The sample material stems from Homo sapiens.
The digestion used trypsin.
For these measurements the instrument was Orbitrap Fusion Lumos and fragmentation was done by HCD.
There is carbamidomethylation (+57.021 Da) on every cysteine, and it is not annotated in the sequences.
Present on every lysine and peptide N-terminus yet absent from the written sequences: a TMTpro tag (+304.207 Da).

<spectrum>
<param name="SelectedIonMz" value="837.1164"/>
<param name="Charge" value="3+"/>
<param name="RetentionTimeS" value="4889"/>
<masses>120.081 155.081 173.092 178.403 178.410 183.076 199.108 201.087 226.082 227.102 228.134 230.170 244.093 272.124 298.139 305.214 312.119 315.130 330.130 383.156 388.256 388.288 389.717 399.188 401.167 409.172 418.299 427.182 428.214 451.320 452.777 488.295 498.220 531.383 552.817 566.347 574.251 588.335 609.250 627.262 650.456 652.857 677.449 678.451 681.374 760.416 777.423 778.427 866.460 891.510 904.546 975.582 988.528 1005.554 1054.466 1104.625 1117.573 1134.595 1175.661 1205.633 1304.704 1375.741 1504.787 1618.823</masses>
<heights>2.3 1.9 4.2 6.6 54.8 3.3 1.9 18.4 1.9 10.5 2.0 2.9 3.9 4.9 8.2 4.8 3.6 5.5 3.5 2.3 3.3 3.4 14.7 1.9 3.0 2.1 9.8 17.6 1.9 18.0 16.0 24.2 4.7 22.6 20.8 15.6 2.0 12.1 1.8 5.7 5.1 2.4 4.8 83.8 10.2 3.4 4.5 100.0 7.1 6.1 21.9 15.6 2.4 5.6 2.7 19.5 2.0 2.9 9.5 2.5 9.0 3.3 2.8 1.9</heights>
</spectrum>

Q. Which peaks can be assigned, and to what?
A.
ion	m/z
imm(F)	120.081
int EA-CO	173.092
int EA-H2O	183.076
int PE-CO	199.108
int EA	201.087
int EN-H2O	226.082
int PE	227.102
int NL	228.134
int EN	244.093
int AEA	272.124
int PEA	298.139
intact tag	305.214
int EAE-H2O	312.119
int AEN	315.130
int EAE	330.130
y(4) 2+	389.717
int EAEA	401.167
b(1)	418.299
int PEAE	427.182
int AENL	428.214
y(1)	451.320
int PEAEA	498.220
b(2)	531.383
y(2)	566.347
int PEAEAE	627.262
a(3)	650.456
b(3)	678.451
y(3)	681.374
y(4)-H2O	760.416
y(4)	778.427
y(5)	891.510
b(5)	904.546
b(6)	975.582
y(6)-NH3	988.528
y(6)	1005.554
b(7)	1104.625
y(7)-NH3	1117.573
y(7)	1134.595
b(8)	1175.661
y(8)	1205.633
b(9)	1304.704
b(10)	1375.741
b(11)	1504.787
b(12)	1618.823

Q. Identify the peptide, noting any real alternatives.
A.
1. LLFPEAEAEAENLPDDK [99%]

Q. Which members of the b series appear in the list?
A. b1, b2, b3, b5, b6, b7, b8, b9, b10, b11 and b12.

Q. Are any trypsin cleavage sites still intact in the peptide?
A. Zero.

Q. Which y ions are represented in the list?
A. y1, y2, y3, y4, y5, y6, y7 and y8.

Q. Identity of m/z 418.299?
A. m/z 418.299 is due to b(1), that is, the first residue (L), charge 1+.